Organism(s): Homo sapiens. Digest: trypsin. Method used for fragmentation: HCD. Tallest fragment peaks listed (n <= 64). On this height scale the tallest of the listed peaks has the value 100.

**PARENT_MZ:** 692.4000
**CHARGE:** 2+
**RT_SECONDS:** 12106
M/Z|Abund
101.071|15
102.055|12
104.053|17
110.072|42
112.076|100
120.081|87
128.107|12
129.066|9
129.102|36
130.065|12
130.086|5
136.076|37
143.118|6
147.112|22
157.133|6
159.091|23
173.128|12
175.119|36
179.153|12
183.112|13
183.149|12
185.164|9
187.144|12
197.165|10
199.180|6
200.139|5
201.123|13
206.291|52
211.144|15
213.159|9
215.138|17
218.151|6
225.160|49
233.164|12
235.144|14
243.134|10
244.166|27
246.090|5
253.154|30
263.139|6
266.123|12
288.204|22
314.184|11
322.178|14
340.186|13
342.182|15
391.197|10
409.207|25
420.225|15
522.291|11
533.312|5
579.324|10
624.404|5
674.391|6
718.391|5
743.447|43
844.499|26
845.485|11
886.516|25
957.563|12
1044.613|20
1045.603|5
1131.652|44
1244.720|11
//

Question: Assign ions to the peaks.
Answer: 112.076 = a1; 225.160 = a2; 1131.652 = y11; 743.447 = y7; 129.102 = y1-H2O; 253.154 = b2; 844.499 = y8; 409.207 = b4-H2O; 147.112 = y1; 1044.613 = y10; 215.138 = internal-LT; 104.053 = imm. M; 420.225 = y4; 211.144 = internal-PL; 322.178 = b3-H2O; 235.144 = b2-H2O; 340.186 = b3; 201.123 = y2-NH3; 183.149 = internal-PL-CO; 187.144 = internal-LT-CO; 957.563 = y9; 522.291 = b5-H2O; 1244.720 = y12; 218.151 = y2; 533.312 = y5; 200.139 = y2-H2O; 130.086 = y1-NH3

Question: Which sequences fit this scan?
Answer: [+42.0106]-PLSSLTPLIMAAK - 99%

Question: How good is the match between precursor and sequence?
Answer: Compared with the calculated m/z (692.3994), the error amounts to +0.8 ppm.

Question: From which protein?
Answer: Serine/threonine-protein kinase PAK 2 (PAK2, Q13177), residues 505 to 517.